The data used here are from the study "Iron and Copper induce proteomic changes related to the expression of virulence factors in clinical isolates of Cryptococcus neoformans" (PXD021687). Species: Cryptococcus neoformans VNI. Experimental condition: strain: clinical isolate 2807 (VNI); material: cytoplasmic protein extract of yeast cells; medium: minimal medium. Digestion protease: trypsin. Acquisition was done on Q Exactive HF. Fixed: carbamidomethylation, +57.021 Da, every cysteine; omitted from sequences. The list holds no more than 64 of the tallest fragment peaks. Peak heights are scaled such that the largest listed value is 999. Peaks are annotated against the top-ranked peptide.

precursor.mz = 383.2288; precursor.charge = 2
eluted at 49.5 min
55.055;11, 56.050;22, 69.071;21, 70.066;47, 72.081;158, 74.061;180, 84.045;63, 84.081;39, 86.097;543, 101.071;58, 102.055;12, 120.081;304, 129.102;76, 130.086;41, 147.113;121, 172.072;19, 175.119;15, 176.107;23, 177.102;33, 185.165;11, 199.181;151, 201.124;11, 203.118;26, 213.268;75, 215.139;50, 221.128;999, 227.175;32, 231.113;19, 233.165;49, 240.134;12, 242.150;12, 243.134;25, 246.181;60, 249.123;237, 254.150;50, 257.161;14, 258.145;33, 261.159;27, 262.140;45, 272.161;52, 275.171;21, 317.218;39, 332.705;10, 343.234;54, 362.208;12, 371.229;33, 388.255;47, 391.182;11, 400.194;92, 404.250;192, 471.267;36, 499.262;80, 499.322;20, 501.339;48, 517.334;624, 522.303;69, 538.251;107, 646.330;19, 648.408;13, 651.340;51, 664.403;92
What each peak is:
147.113	y1
246.181	y2
317.218	y3
404.250	y4
517.334	y5
664.403	y6
332.705	y6++
249.123	b2
362.208	b3
129.102	y1-H2O
130.086	y1-NH3
499.322	y5-H2O
231.113	b2-H2O
74.061	a1
221.128	a2
201.124	internal LS
233.165	internal FL-CO
240.134	internal SAV-H2O
254.150	internal LSA-H2O
258.145	internal SAV
261.159	internal FL
272.161	internal LSA
371.229	internal LSAV
72.081	V immonium
84.081	K-NH3 immonium
86.097	L/I immonium
120.081	F immonium
Putative peptide: TFLSAVK
Est. probability: 0.99
Mods: none; Chemical formula: C36H60N8O10; Share of listed intensity explained: 74%; Protein: NAD-dependent epimerase/dehydratase domain-containing protein (CNAG_01081, J9VTM0); Residues: 90-96; Protein's organism: Cryptococcus neoformans